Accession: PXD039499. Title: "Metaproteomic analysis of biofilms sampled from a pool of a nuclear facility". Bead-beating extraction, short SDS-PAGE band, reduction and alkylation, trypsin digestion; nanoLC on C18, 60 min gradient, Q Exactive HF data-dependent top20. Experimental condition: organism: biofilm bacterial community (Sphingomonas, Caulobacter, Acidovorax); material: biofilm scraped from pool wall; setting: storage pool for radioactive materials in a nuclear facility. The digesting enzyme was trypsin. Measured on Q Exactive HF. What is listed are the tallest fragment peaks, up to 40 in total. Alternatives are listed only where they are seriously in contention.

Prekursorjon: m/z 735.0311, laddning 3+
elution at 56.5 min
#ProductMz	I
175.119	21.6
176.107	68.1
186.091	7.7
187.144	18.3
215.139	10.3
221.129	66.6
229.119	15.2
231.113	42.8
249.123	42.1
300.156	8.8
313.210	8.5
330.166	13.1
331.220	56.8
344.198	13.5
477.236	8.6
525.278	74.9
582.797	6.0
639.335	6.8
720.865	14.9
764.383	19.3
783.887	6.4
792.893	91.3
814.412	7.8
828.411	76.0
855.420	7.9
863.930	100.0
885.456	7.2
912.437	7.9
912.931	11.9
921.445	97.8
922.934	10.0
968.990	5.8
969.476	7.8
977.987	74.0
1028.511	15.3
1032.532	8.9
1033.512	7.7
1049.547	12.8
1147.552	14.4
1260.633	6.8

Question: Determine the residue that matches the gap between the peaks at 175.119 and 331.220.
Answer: The distance between the peaks is 156.101, which fits the residue mass of arginine (R), 156.101.

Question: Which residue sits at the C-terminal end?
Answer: R = arginine.

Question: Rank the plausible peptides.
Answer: FTLDAAGSYIDFANASIDRR
Confidence: 0.99

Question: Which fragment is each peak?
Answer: 175.119 y1 | 187.144 int(TL-CO) | 215.139 int(TL) | 221.129 a2 | 229.119 int(LD) | 231.113 b2-H2O | 249.123 b2 | 300.156 int(LDA) | 313.210 y2-H2O | 330.166 int(TLD) | 331.220 y2 | 344.198 b3-H2O | 477.236 b4 | 525.278 y9^2 | 582.797 y10^2 | 639.335 y11^2 | 720.865 y12^2 | 764.383 y13^2 | 783.887 y14-H2O^2 | 792.893 y14^2 | 814.412 y7-NH3 | 828.411 y15^2 | 855.420 y16-NH3^2 | 863.930 y16^2 | 885.456 y8-NH3 | 912.437 y17-H2O^2 | 912.931 y17-NH3^2 | 921.445 y17^2 | 969.476 y18-NH3^2 | 977.987 y18^2 | 1028.511 y19^2 | 1032.532 y9-NH3 | 1049.547 y9 | 1147.552 y10-NH3 | 1260.633 y11-NH3

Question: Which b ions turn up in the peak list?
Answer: b2 and b4.

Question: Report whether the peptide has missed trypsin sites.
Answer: 1 found, after R19.

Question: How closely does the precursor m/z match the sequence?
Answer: Against the calculated m/z of 735.0308, the error is +0.4 ppm.

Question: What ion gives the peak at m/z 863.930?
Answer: The m/z 863.930 peak is y16^2, meaning the last 16 residues (AAGSYIDFANASIDRR), charge 2+.